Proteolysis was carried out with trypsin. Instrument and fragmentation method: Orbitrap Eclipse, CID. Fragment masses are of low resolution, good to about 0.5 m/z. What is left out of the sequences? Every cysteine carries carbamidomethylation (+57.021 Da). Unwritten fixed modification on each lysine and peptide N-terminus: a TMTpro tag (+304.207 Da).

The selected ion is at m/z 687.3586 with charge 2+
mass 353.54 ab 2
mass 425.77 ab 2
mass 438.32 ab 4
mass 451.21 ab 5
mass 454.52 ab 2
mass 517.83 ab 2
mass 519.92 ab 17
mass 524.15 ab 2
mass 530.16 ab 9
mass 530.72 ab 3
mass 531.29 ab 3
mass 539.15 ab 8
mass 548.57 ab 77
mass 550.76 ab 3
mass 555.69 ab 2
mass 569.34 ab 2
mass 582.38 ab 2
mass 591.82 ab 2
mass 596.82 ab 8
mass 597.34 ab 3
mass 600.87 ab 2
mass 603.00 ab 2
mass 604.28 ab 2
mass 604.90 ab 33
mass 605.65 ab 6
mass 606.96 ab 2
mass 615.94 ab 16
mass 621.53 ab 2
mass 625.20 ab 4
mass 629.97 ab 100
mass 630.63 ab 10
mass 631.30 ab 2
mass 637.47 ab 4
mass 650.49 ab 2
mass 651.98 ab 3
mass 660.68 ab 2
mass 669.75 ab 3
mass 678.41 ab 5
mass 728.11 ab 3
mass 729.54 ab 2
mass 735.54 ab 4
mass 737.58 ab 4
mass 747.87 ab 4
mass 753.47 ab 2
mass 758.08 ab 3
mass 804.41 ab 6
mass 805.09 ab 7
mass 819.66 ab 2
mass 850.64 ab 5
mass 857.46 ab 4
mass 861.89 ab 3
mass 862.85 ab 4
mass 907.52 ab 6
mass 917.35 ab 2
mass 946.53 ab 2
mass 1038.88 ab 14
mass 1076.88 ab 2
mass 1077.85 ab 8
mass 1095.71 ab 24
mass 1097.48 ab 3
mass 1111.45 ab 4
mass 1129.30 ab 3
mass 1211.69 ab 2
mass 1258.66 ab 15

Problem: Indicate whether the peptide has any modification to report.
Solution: No, there is none to report.

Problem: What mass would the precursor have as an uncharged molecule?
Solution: 1372.703 Da, i.e. (m/z − 1.00728) × 2.

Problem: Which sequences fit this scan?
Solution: FDGILGMGYP
Est. probability: 0.99

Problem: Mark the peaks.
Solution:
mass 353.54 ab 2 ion n/a
mass 425.77 ab 2 ion n/a
mass 438.32 ab 4 ion n/a
mass 451.21 ab 5 ion n/a
mass 454.52 ab 2 ion n/a
mass 517.83 ab 2 ion n/a
mass 519.92 ab 17 ion n/a
mass 524.15 ab 2 ion n/a
mass 530.16 ab 9 ion n/a
mass 530.72 ab 3 ion n/a
mass 531.29 ab 3 ion n/a
mass 539.15 ab 8 ion a_2
mass 548.57 ab 77 ion n/a
mass 550.76 ab 3 ion n/a
mass 555.69 ab 2 ion n/a
mass 569.34 ab 2 ion n/a
mass 582.38 ab 2 ion n/a
mass 591.82 ab 2 ion n/a
mass 596.82 ab 8 ion n/a
mass 597.34 ab 3 ion n/a
mass 600.87 ab 2 ion n/a
mass 603.00 ab 2 ion n/a
mass 604.28 ab 2 ion n/a
mass 604.90 ab 33 ion n/a
mass 605.65 ab 6 ion n/a
mass 606.96 ab 2 ion n/a
mass 615.94 ab 16 ion n/a
mass 621.53 ab 2 ion n/a
mass 625.20 ab 4 ion n/a
mass 629.97 ab 100 ion n/a
mass 630.63 ab 10 ion n/a
mass 631.30 ab 2 ion n/a
mass 637.47 ab 4 ion y_6
mass 650.49 ab 2 ion n/a
mass 651.98 ab 3 ion n/a
mass 660.68 ab 2 ion n/a
mass 669.75 ab 3 ion n/a
mass 678.41 ab 5 ion n/a
mass 728.11 ab 3 ion n/a
mass 729.54 ab 2 ion n/a
mass 735.54 ab 4 ion n/a
mass 737.58 ab 4 ion b_4
mass 747.87 ab 4 ion n/a
mass 753.47 ab 2 ion n/a
mass 758.08 ab 3 ion n/a
mass 804.41 ab 6 ion n/a
mass 805.09 ab 7 ion n/a
mass 819.66 ab 2 ion n/a
mass 850.64 ab 5 ion b_5
mass 857.46 ab 4 ion n/a
mass 861.89 ab 3 ion n/a
mass 862.85 ab 4 ion n/a
mass 907.52 ab 6 ion b_6
mass 917.35 ab 2 ion n/a
mass 946.53 ab 2 ion n/a
mass 1038.88 ab 14 ion b_7
mass 1076.88 ab 2 ion n/a
mass 1077.85 ab 8 ion n/a
mass 1095.71 ab 24 ion b_8
mass 1097.48 ab 3 ion n/a
mass 1111.45 ab 4 ion n/a
mass 1129.30 ab 3 ion n/a
mass 1211.69 ab 2 ion n/a
mass 1258.66 ab 15 ion b_9

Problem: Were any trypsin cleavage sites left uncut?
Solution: No missed sites.

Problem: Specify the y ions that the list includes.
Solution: y6.

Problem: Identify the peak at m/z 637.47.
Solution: m/z 637.47 = y_6; the last 6 residues (LGMGYP), charge 1+.